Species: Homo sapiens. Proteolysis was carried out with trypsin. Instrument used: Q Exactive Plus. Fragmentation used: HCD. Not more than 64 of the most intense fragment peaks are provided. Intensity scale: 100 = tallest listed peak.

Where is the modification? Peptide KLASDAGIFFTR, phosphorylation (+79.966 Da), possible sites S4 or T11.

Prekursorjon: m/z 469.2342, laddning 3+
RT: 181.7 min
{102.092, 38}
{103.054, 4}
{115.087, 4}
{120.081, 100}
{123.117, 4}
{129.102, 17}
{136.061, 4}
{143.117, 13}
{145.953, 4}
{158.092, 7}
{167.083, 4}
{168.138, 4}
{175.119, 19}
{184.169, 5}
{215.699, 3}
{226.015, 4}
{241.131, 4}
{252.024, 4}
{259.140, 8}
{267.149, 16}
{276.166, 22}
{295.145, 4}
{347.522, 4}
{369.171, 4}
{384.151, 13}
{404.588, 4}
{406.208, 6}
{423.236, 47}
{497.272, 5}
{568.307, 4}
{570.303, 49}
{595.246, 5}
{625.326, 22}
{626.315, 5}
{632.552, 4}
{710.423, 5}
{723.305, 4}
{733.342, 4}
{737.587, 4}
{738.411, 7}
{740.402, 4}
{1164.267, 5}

site: S4 | peptide: KLAS[+79.9663]DAGIFFTR. What is seen for y2 at 276.166, y3 at 423.236 and y4 at 570.303 fits S4 and does not fit T11.

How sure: 99%
Labelled peaks: 120.081 -> Imm-F | 158.092 -> y1-NH3 | 175.119 -> y1 | 259.140 -> y2-NH3 | 267.149 -> int(FF-CO) | 276.166 -> y2 | 295.145 -> int(FF) | 406.208 -> y3-NH3 | 423.236 -> y3 | 497.272 -> b5-H3PO4 | 568.307 -> b6-H3PO4 | 570.303 -> y4 | 595.246 -> b5 | 625.326 -> b7-H3PO4 | 723.305 -> b7 | 738.411 -> b8-H3PO4 | 740.402 -> y6